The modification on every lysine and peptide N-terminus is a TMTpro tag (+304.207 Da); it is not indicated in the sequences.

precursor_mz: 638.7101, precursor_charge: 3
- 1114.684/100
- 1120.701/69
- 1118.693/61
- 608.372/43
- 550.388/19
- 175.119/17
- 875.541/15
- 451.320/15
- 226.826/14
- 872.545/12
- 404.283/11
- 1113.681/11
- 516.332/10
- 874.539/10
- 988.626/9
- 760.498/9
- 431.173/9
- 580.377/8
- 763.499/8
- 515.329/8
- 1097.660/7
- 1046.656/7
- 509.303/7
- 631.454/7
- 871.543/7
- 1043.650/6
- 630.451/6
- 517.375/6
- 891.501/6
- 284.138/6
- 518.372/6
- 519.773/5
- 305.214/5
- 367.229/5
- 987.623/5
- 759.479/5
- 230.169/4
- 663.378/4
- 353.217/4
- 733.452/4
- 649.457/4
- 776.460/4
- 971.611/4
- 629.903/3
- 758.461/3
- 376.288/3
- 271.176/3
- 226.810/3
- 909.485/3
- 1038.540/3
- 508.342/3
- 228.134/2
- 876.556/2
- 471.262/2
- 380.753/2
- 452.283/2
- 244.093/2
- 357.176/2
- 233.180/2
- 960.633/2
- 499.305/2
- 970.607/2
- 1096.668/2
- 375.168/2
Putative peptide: FGVPWM[+15.9949]INVVK (very high, 99%)
PTMs: oxidation on M6
Elemental formula: C79[13C]14H146N16[15N]4O20S
Calculated mass: 1913.1094 Da
Precursor mass error: -0.5 ppm
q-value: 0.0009
Neutral mass: 1913.108 Da
Stretches of unproven order: P4-W5
Peak annotations:
- 1114.684/100 [none]
- 1120.701/69 [none]
- 1118.693/61 [none]
- 608.372/43 [b3]
- 550.388/19 [y2]
- 175.119/17 [none]
- 875.541/15 [none]
- 451.320/15 [y1]
- 226.826/14 [none]
- 872.545/12 [none]
- 404.283/11 [none]
- 1113.681/11 [none]
- 516.332/10 [none]
- 874.539/10 [none]
- 988.626/9 [none]
- 760.498/9 [none]
- 431.173/9 [none]
- 580.377/8 [a3]
- 763.499/8 [y4]
- 515.329/8 [none]
- 1097.660/7 [none]
- 1046.656/7 [none]
- 509.303/7 [b2]
- 631.454/7 [none]
- 871.543/7 [none]
- 1043.650/6 [none]
- 630.451/6 [none]
- 517.375/6 [none]
- 891.501/6 [b5]
- 284.138/6 [none]
- 518.372/6 [none]
- 519.773/5 [none]
- 305.214/5 [intact tag]
- 367.229/5 [none]
- 987.623/5 [none]
- 759.479/5 [none]
- 230.169/4 [none]
- 663.378/4 [none]
- 353.217/4 [none]
- 733.452/4 [none]
- 649.457/4 [y3]
- 776.460/4 [none]
- 971.611/4 [none]
- 629.903/3 [none]
- 758.461/3 [none]
- 376.288/3 [none]
- 271.176/3 [none]
- 226.810/3 [none]
- 909.485/3 [none]
- 1038.540/3 [b6]
- 508.342/3 [none]
- 228.134/2 [none]
- 876.556/2 [none]
- 471.262/2 [none]
- 380.753/2 [none]
- 452.283/2 [b1]
- 244.093/2 [none]
- 357.176/2 [none]
- 233.180/2 [none]
- 960.633/2 [none]
- 499.305/2 [none]
- 970.607/2 [none]
- 1096.668/2 [none]
- 375.168/2 [none]

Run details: The digesting enzyme was trypsin. Acquisition instrument: Orbitrap Fusion Lumos.